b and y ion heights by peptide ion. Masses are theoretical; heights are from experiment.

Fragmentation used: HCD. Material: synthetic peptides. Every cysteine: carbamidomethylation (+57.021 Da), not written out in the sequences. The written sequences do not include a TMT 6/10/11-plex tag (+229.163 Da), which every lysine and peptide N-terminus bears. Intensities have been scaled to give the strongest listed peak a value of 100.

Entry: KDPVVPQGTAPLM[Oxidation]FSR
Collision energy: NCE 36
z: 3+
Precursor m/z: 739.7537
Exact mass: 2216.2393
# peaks
175.119	3 <y1>
294.218	3 <b1^2+>
351.731	100 <b2^2+>
383.699	2 <y6^2+>
400.258	10 <b3^2+>
409.219	3 <y3>
449.792	63 <b4^2+>
499.326	38 <b5^2+>
547.852	2 <b6^2+>
587.428	5 <b1>
610.808	3 <y11^2+>
611.882	2 <b7^2+>
640.392	1 <b8^2+>
690.916	3 <b9^2+>
702.455	20 <b2>
726.435	4 <b10^2+>
766.392	9 <y6>
799.508	3 <b3>
837.429	3 <y7>
898.576	22 <b4>
938.476	2 <y8>
995.498	10 <y9>
997.645	22 <b5>
1123.556	4 <y10>
1220.609	16 <y11>
1319.678	1 <y12>
1515.799	2 <y14>
//

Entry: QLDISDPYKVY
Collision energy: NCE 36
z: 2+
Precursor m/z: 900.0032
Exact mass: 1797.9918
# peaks
358.229	35 <b1>
471.313	12 <b2>
586.340	67 <b3>
638.407	13 <y3>
699.424	14 <b4>
759.932	27 <b9^2+>
786.456	10 <b5>
801.471	5 <y4>
809.466	10 <b10^2+>
898.524	100 <y5>
901.483	99 <b6>
998.536	2 <b7>
1013.551	6 <y6>
1100.583	9 <y7>
1161.599	6 <b8>
1213.667	11 <y8>
1328.694	5 <y9>
1441.778	6 <y10>
//

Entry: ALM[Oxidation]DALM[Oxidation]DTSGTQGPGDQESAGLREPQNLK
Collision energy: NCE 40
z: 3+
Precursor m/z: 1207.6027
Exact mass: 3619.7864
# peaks
301.207	100 <b1>
302.205	6 <y3^2+>
376.276	66 <y1>
414.291	66 <b2>
489.360	28 <y2>
557.333	4 <y7^2+>
561.327	8 <b3>
603.403	24 <y3>
642.385	4 <y9^2+>
676.354	34 <b4>
677.904	10 <y10^2+>
721.420	27 <y11^2+>
731.461	6 <y4>
747.391	23 <b5>
785.941	7 <y12^2+>
828.514	69 <y5>
849.970	80 <y13^2+>
860.475	17 <b6>
907.484	7 <y14^2+>
957.557	18 <y6>
984.521	27 <y16^2+>
1013.032	28 <y17^2+>
1077.061	7 <y18^2+>
1113.658	8 <y7>
1122.537	6 <b8>
1127.585	10 <y19^2+>
1156.096	11 <y20^2+>
1199.612	18 <y21^2+>
1250.135	20 <y22^2+>
1283.763	10 <y9>
1307.649	4 <y23^2+>
1354.800	6 <y10>
1441.832	13 <y11>
//